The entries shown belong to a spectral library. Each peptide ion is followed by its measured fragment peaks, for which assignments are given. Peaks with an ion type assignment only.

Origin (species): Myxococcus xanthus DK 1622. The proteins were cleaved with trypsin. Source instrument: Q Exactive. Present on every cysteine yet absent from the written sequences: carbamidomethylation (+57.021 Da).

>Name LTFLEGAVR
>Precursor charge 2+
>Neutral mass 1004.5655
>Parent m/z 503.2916
m/z & intensity & assignment \\
72.082 & 22 & immonium V \\
74.061 & 5 & immonium T \\
84.045 & 6 & immonium E-H2O \\
86.097 & 100 & immonium L/I \\
101.071 & 4 & internal-GA-CO \\
102.055 & 4 & immonium E \\
120.081 & 67 & immonium F \\
129.066 & 2 & internal-GA \\
158.092 & 3 & y1-NH3 \\
175.119 & 25 & y1 \\
187.144 & 32 & a2 \\
197.128 & 20 & b2-H2O \\
215.139 & 31 & b2 \\
221.128 & 11 & internal-TF-CO \\
233.165 & 18 & internal-FL-CO \\
249.123 & 7 & internal-TF \\
257.161 & 4 & y2-NH3 \\
261.160 & 8 & internal-FL \\
274.188 & 2 & y2 \\
344.197 & 14 & b3-H2O \\
362.207 & 3 & b3 \\
402.246 & 28 & y4 \\
513.276 & 3 & y5-H2O \\
531.289 & 41 & y5 \\
644.372 & 32 & y6 \\
791.440 & 38 & y7 \\
892.486 & 12 & y8 \\
END
Chance of being right: 0.99

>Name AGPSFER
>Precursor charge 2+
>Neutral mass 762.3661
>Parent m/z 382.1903
m/z & intensity & assignment \\
60.045 & 1 & immonium S \\
70.066 & 100 & immonium P \\
84.045 & 7 & immonium E-H2O \\
101.071 & 10 & a2 \\
102.055 & 1 & immonium E \\
112.087 & 1 & immonium R-NH3 \\
120.081 & 8 & immonium F \\
127.087 & 14 & internal-GP-CO \\
129.066 & 12 & b2 \\
155.081 & 9 & internal-GP \\
157.097 & 8 & internal-PS-CO \\
158.093 & 2 & y1-NH3 \\
167.083 & 1 & internal-PS-H2O \\
175.119 & 20 & y1 \\
185.092 & 7 & internal-PS \\
260.630 & 4 & y4-H2O^2 \\
304.162 & 4 & y2 \\
309.154 & 1 & y5-H2O^2 \\
318.161 & 44 & y5^2 \\
337.666 & 2 & y6-H2O^2 \\
346.673 & 1 & y6^2 \\
451.230 & 16 & y3 \\
520.253 & 2 & y4-H2O \\
538.262 & 49 & y4 \\
635.313 & 12 & y5 \\
692.336 & 5 & y6 \\
END
Chance of being right: 0.99

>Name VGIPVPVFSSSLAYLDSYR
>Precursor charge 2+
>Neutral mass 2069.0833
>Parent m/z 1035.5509
m/z & intensity & assignment \\
157.097 & 3 & b2 \\
169.134 & 64 & internal-PV-CO \\
171.113 & 2 & internal-GI \\
175.119 & 8 & y1 \\
197.129 & 51 & internal-PV \\
201.124 & 2 & internal-SL \\
211.144 & 9 & internal-IP \\
268.166 & 3 & internal-GIP \\
270.181 & 7 & b3 \\
294.183 & 3 & internal-PVP \\
296.197 & 6 & internal-VPV \\
334.178 & 3 & internal-VFS \\
338.182 & 2 & y2 \\
339.239 & 6 & a4 \\
344.197 & 9 & internal-PVF \\
367.234 & 18 & b4 \\
393.249 & 6 & internal-PVPV \\
425.214 & 50 & y3 \\
431.227 & 3 & internal-PVFS \\
438.308 & 13 & a5 \\
466.304 & 13 & b5 \\
540.242 & 19 & y4 \\
540.315 & 2 & internal-PVPVF \\
653.325 & 10 & y5 \\
793.904 & 2 & y14-H2O^2 \\
802.898 & 19 & y14^2 \\
816.396 & 13 & y6 \\
887.422 & 13 & y7 \\
1000.507 & 10 & y8 \\
1087.542 & 10 & y9 \\
1174.571 & 11 & y10 \\
1261.608 & 19 & y11 \\
1408.680 & 37 & y12 \\
1604.799 & 100 & y14 \\
1703.858 & 5 & y15 \\
1800.939 & 12 & y16 \\
END
Chance of being right: 0.99

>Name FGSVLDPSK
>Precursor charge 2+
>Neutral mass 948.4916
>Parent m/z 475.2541
m/z & intensity & assignment \\
70.066 & 10 & immonium P \\
72.082 & 12 & immonium V \\
84.082 & 6 & immonium K-NH3 \\
86.097 & 70 & immonium L/I \\
120.081 & 100 & immonium F \\
129.102 & 16 & y1-H2O \\
130.086 & 2 & y1-NH3 \\
147.113 & 12 & y1 \\
177.102 & 5 & a2 \\
205.098 & 8 & b2 \\
234.145 & 4 & y2 \\
274.119 & 2 & b3-H2O \\
292.128 & 1 & b3 \\
313.185 & 1 & y3-H2O \\
331.197 & 28 & y3 \\
446.226 & 3 & y4 \\
559.310 & 7 & y5 \\
658.377 & 2 & y6 \\
745.411 & 5 & y7 \\
802.430 & 7 & y8 \\
END
Chance of being right: 0.99

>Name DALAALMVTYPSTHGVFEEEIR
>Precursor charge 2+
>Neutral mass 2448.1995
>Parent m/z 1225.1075
m/z & intensity & assignment \\
175.119 & 6 & y1 \\
187.072 & 4 & b2 \\
256.165 & 7 & internal-ALA \\
288.203 & 8 & y2 \\
300.155 & 16 & b3 \\
327.202 & 3 & internal-ALAA \\
371.192 & 25 & b4 \\
387.206 & 3 & internal-AALM \\
414.235 & 6 & a5 \\
417.246 & 3 & y3 \\
424.220 & 3 & b5-H2O \\
442.230 & 48 & b5 \\
527.323 & 6 & a6 \\
546.289 & 5 & y4 \\
555.314 & 45 & b6 \\
658.357 & 4 & a7 \\
675.332 & 3 & y5 \\
686.354 & 23 & b7 \\
700.847 & 6 & y12^2 \\
782.376 & 4 & y13^2 \\
785.426 & 7 & b8 \\
822.398 & 6 & y6 \\
868.456 & 8 & b9-H2O \\
882.431 & 4 & y15^2 \\
886.464 & 4 & b9 \\
947.954 & 4 & y16^2 \\
978.492 & 12 & y8 \\
1004.501 & 3 & y17^2 \\
1115.549 & 8 & y9 \\
1216.596 & 7 & y10 \\
1303.630 & 5 & y11 \\
1383.654 & 4 & y12-NH3 \\
1400.681 & 100 & y12 \\
1563.745 & 30 & y13 \\
1646.777 & 3 & y14-H2O \\
1664.793 & 55 & y14 \\
1763.865 & 27 & y15 \\
1894.901 & 24 & y16 \\
2008.001 & 7 & y17 \\
2079.022 & 5 & y18 \\
END
Chance of being right: 0.99